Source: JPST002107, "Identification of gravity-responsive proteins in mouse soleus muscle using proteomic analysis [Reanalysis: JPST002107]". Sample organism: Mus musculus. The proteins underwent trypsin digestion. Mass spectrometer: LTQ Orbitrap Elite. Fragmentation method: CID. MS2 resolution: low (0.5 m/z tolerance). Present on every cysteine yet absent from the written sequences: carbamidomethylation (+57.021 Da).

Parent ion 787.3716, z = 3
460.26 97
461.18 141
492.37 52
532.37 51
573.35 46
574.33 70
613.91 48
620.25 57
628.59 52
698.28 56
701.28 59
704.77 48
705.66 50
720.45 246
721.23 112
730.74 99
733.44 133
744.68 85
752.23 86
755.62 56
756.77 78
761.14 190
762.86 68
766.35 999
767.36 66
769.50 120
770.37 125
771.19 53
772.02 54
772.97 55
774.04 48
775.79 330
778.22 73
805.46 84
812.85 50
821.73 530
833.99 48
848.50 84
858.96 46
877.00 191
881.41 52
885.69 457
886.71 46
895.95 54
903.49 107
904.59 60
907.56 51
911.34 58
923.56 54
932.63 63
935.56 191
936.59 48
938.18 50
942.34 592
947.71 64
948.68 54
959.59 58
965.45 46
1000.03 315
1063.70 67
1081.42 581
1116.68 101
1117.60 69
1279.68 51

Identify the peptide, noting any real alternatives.
QAYDLQSDNVYKSDLQWMR
Confidence: 0.99

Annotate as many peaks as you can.
492.37 y3+, 620.25 y4+, 733.44 y5+, 848.50 y6+, 935.56 y7+, 1063.70 y8+, 613.91 y9++, 720.45 y11++, 821.73 y13++, 885.69 y14++, 942.34 y15++, 1081.42 y17++, 1116.68 y18++, 460.26 b4-H2O+, 573.35 b5-H2O+, 574.33 b5-NH3+, 903.49 b8-H2O+, 805.46 b14-H2O++, 461.18 b4-NH3+ or b8++, 904.59 b8-H2O+ iso1, 936.59 y7+ iso1

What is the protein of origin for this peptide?
Nebulin (Neb, A0A571BF58), residues 3126 to 3144.

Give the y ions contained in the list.
y3, y4, y5, y6, y7, y8, y9, y11, y13, y14, y15, y17 and y18.

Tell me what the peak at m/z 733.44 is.
The peak at m/z 733.44 is the ion y5+, which here means the last 5 residues (LQWMR), charge 1+.

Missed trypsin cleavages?
After K12; 1 in total.